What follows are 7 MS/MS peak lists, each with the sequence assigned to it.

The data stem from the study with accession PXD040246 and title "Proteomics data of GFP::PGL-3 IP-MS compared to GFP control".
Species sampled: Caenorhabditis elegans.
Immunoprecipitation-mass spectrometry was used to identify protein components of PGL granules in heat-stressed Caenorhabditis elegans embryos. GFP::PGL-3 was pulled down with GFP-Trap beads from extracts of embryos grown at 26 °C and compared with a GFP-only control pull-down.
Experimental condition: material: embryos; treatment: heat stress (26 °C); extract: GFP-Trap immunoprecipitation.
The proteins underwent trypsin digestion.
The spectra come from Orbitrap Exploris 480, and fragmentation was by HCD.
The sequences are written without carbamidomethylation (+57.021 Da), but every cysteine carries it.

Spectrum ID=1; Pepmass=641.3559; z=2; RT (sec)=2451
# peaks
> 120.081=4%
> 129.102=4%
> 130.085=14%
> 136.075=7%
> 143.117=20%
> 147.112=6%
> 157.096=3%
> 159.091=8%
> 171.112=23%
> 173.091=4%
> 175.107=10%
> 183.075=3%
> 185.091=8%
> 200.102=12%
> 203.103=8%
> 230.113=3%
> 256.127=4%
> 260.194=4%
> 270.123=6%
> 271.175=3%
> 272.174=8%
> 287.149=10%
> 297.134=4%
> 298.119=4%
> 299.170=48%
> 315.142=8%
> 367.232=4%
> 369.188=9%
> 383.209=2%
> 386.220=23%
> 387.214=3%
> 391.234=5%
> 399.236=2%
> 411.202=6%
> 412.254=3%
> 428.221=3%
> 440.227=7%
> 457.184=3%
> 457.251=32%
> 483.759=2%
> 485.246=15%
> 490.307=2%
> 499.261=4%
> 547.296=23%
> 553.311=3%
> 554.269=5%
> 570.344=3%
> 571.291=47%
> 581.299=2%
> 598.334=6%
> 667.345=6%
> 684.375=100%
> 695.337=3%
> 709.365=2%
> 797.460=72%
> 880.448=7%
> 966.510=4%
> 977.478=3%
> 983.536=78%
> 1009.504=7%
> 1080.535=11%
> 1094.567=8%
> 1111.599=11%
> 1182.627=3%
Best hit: VAQWILNAPNR
Certainty: 99%
Theoretical neutral mass: 1280.6990 Da | Error: -1.3 ppm | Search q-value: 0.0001 | Order not shown by the fragments: P9-R11
Fragment ions: y3 = 386.22 | y4 = 457.25 | y5 = 571.29 | y6 = 684.38 | y7 = 797.46 | y7++ = 399.24 | y8 = 983.54 | y9 = 1111.60 | y10 = 1182.63 | b2 = 171.11 | b3 = 299.17 | b4 = 485.25 | b5 = 598.33 | y3-NH3 = 369.19 | y4-NH3 = 440.23 | y5-NH3 = 554.27 | y6-NH3 = 667.35 | y8-NH3 = 966.51 | y8-NH3++ = 483.76 | y9-NH3 = 1094.57 | b5-NH3 = 581.30 | a2 = 143.12 | a3 = 271.18 | int AQ = 200.10 | int QW-CO = 287.15 | int QW = 315.14 | int ILNA = 412.25 | int AQWI = 499.26 | imm(W) = 159.09

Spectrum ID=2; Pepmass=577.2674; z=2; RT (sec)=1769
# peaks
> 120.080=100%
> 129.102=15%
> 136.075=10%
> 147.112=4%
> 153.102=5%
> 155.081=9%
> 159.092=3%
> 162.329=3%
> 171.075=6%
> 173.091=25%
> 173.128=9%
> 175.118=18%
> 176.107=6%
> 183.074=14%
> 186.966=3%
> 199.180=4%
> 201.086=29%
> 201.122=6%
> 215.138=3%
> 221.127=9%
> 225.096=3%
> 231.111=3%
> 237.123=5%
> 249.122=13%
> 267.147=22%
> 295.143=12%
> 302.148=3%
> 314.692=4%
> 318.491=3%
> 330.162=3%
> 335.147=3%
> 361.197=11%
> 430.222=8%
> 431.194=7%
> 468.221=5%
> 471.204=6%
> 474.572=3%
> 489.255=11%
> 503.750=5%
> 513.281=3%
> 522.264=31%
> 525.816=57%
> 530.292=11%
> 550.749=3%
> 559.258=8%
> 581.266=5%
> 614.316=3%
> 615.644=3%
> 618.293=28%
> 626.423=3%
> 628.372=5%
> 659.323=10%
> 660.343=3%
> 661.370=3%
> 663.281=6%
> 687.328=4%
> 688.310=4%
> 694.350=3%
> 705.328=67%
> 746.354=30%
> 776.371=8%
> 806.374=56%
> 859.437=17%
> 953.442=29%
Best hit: EAFTSEQWR
Certainty: 99%
Theoretical neutral mass: 1152.5200 Da | Error: +0.2 ppm | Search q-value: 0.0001 | Order not shown by the fragments: E1-A2
Fragment ions: y1 = 175.12 | y2 = 361.20 | y3 = 489.26 | y4 = 618.29 | y5 = 705.33 | y6 = 806.37 | y7 = 953.44 | b2 = 201.09 | y7-H2O++ = 468.22 | b2-H2O = 183.07 | b4-H2O = 431.19 | a2 = 173.09 | int FT-CO = 221.13 | int FT-H2O = 231.11 | int FT = 249.12 | imm(F) = 120.08 | imm(W) = 159.09

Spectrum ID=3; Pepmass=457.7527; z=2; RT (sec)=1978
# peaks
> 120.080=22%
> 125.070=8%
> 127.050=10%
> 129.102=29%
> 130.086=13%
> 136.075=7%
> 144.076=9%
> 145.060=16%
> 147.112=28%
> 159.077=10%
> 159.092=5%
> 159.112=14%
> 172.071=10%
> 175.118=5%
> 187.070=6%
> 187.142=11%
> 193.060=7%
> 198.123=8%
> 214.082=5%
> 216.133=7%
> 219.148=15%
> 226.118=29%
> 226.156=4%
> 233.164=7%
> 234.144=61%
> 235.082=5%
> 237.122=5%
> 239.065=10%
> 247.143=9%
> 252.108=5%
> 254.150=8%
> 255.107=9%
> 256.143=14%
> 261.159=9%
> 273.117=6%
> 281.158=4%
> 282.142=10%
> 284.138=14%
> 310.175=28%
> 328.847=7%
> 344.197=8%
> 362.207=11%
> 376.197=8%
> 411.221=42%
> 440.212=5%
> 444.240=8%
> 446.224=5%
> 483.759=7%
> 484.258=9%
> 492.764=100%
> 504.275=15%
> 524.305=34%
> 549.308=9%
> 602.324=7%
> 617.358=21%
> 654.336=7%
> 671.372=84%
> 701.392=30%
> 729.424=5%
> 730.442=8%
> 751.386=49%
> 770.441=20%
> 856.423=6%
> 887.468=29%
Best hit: GSVFITYK
Certainty: 99%
Theoretical neutral mass: 913.4909 Da | Error: -0.1 ppm | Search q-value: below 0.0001 | Order not shown by the fragments: G1-S2
Fragment ions: y1 = 147.11 | y2 = 310.18 | y3 = 411.22 | y4 = 524.31 | y5 = 671.37 | y6 = 770.44 | b2 = 145.06 | b5 = 504.28 | y1-H2O = 129.10 | y1-NH3 = 130.09 | b2-H2O = 127.05 | b3-H2O = 226.12 | a3 = 216.13 | int FIT-H2O = 344.20 | int FIT = 362.21 | imm(F) = 120.08 | imm(Y) = 136.08

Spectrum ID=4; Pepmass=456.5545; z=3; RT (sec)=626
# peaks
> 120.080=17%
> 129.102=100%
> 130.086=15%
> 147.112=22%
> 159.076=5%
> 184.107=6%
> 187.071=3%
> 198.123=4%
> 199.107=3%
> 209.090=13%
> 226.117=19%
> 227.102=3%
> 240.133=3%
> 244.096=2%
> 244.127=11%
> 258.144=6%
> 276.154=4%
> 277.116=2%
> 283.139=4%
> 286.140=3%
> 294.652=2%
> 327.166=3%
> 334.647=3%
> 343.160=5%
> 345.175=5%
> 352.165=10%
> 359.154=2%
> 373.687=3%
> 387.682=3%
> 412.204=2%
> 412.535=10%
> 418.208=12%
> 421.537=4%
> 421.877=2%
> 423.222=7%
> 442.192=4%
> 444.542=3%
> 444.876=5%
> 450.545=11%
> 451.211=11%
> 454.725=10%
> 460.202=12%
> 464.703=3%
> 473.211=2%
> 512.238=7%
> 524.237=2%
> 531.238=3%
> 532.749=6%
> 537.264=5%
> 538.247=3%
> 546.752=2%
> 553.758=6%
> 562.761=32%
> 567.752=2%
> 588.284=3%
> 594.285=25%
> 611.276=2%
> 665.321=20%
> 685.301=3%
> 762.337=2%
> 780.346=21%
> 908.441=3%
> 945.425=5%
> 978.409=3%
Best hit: DKTDKDAGNFEK
Certainty: 99%
Theoretical neutral mass: 1366.6365 Da | Error: +3.8 ppm | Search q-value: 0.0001 | Order not shown by the fragments: none
Fragment ions: y1 = 147.11 | y2 = 276.15 | y3 = 423.22 | y4 = 537.26 | y5 = 594.29 | y6 = 665.32 | y7 = 780.35 | y8 = 908.44 | y8++ = 454.73 | y9++ = 512.24 | y10++ = 562.76 | y11+++ = 418.21 | b2 = 244.13 | b3 = 345.18 | b4 = 460.20 | b5++ = 294.65 | b6++ = 352.17 | b7++ = 387.68 | b9 = 945.43 | b9++ = 473.21 | b10++ = 546.75 | y1-H2O = 129.10 | y1-NH3 = 130.09 | y2-H2O = 258.14 | y7-H2O = 762.34 | y10-H2O++ = 553.76 | b2-H2O = 226.12 | b2-NH3 = 227.10 | b3-H2O = 327.17 | b4-H2O = 442.19 | b5-NH3++ = 286.14 | b6-H2O++ = 343.16 | b9-NH3++ = 464.70 | precursor-H2O+++ = 450.55 | int DA-CO = 159.08 | int DA = 187.07 | int FE = 277.12 | int DKD = 359.15 | imm(F) = 120.08

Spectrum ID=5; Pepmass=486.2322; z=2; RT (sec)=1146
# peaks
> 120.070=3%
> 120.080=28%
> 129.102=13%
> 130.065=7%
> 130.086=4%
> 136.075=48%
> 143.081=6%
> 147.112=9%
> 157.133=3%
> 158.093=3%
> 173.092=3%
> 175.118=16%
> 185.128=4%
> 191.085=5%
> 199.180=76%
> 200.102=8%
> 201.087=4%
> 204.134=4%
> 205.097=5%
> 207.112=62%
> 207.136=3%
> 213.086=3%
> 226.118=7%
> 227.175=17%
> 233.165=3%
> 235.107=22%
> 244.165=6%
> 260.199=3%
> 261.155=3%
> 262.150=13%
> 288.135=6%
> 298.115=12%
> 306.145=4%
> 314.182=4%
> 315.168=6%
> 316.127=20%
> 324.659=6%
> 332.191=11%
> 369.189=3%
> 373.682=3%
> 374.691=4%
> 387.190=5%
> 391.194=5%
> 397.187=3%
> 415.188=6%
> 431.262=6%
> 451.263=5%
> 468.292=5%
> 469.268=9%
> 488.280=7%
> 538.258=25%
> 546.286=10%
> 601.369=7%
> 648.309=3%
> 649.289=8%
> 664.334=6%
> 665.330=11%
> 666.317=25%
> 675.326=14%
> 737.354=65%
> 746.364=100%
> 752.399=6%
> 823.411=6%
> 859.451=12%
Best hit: AYAQFESR
Certainty: 99%
Theoretical neutral mass: 970.4508 Da | Error: -1.0 ppm | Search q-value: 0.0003 | Order not shown by the fragments: A1-Y2
Fragment ions: y1 = 175.12 | y2 = 262.15 | y3 = 391.19 | y4 = 538.26 | y5 = 666.32 | y6 = 737.35 | b2 = 235.11 | b3 = 306.15 | y1-NH3 = 158.09 | y5-H2O = 648.31 | y5-NH3 = 649.29 | y5-H2O++ = 324.66 | b3-H2O = 288.14 | a2 = 207.11 | int AQ = 200.10 | imm(F) = 120.08 | imm(Y) = 136.08

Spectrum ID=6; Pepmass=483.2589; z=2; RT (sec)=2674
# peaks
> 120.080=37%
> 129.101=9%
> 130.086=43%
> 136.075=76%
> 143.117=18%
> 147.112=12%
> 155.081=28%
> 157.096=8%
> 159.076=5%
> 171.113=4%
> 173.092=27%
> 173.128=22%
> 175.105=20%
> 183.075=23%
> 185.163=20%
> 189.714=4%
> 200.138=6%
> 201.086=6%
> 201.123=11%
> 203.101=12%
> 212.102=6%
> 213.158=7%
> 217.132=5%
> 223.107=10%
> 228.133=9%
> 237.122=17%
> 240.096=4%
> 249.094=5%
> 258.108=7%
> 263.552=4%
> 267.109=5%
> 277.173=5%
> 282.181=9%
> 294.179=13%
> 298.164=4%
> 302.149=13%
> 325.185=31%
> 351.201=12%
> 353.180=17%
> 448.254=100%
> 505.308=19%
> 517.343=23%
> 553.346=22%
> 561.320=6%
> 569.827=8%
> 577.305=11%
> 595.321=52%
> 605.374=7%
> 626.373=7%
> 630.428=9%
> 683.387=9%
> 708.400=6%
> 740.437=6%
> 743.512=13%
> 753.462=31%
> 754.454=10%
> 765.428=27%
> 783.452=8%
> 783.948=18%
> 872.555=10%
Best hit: EAGLFPGFK
Certainty: 99%
Theoretical neutral mass: 964.5018 Da | Error: +1.5 ppm | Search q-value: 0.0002 | Order not shown by the fragments: E1-A2
Fragment ions: y1 = 147.11 | y2 = 294.18 | y3 = 351.20 | y4 = 448.25 | y5 = 595.32 | y5++ = 298.16 | y6 = 708.40 | y7 = 765.43 | b2 = 201.09 | b3 = 258.11 | y1-H2O = 129.10 | y1-NH3 = 130.09 | b2-H2O = 183.08 | b3-H2O = 240.10 | b4-H2O = 353.18 | a2 = 173.09 | int GL-CO = 143.12 | int PG = 155.08 | int GL = 171.11 | int FPG = 302.15 | imm(F) = 120.08

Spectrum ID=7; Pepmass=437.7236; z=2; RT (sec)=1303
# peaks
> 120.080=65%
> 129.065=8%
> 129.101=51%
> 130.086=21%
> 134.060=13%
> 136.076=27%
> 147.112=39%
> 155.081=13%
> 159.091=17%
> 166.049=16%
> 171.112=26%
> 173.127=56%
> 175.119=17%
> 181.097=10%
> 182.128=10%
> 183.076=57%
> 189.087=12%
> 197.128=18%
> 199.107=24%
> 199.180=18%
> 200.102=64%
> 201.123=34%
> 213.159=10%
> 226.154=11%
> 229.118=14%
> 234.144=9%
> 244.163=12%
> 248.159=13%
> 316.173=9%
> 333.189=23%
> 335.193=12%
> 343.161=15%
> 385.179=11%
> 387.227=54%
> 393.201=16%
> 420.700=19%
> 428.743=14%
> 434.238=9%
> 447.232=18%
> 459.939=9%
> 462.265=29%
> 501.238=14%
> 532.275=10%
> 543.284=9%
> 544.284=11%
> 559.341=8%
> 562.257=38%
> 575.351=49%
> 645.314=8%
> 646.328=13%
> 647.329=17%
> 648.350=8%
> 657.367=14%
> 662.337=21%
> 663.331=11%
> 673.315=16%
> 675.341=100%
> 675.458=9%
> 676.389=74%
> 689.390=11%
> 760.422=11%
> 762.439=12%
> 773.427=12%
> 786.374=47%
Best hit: AQLDNWK
Certainty: 98%
Theoretical neutral mass: 873.4345 Da | Error: -2.1 ppm | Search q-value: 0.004 | Order not shown by the fragments: A1-Q2
Fragment ions: y1 = 147.11 | y2 = 333.19 | y3 = 447.23 | y4 = 562.26 | y5 = 675.34 | b2 = 200.10 | y1-H2O = 129.10 | y1-NH3 = 130.09 | y6-NH3 = 786.37 | y6-H2O++ = 393.20 | b2-NH3 = 183.08 | int LDN = 343.16 | imm(W) = 159.09